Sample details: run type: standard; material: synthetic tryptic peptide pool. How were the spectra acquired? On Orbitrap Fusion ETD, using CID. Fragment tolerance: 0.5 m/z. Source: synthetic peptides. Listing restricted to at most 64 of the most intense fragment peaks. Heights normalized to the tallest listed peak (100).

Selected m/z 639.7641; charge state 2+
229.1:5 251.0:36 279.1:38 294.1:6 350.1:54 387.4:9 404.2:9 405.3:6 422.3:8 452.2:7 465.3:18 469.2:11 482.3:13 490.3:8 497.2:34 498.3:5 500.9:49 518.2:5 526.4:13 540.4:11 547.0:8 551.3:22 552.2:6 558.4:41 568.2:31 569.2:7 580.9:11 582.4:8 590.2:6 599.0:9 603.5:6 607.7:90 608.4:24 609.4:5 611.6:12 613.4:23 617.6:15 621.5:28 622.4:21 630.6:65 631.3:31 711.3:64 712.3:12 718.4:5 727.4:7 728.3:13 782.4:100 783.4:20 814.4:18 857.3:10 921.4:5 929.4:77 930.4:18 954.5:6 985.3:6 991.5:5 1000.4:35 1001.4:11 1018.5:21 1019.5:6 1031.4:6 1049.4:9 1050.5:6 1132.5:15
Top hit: DYAFAC(+57.02)EQM(+15.99)K - 99%
Mods: carbamidomethylation on C6 and oxidation on M9; Formula: C54H79N13O19S2; Calculated monoisotopic mass: 1277.5057 Da; Matched intensity: 61%; Backbone bonds with an ion: 9 of 9; Neutral mass: 1277.514 Da; Specificity: one end was not made by the enzyme; Order not fixed by the main ion series: none
Fragment assignments: 251.0 -> a2; 279.1 -> b2; 294.1 -> y2; 350.1 -> b3; 404.2 -> y3-H2O; 422.3 -> y3; 465.3 -> y7^2; 469.2 -> a4; 497.2 -> b4; 498.3 -> b4 isotope; 500.9 -> y8^2; 551.3 -> y4; 552.2 -> y4 isotope; 568.2 -> b5; 569.2 -> b5 isotope; 582.4 -> y9^2; 630.6 -> precursor-H2O^2; 711.3 -> y5; 712.3 -> y5 isotope; 728.3 -> b6; 782.4 -> y6; 783.4 -> y6 isotope; 857.3 -> b7; 929.4 -> y7; 930.4 -> y7 isotope; 985.3 -> b8; 1000.4 -> y8; 1001.4 -> y8 isotope; 1132.5 -> b9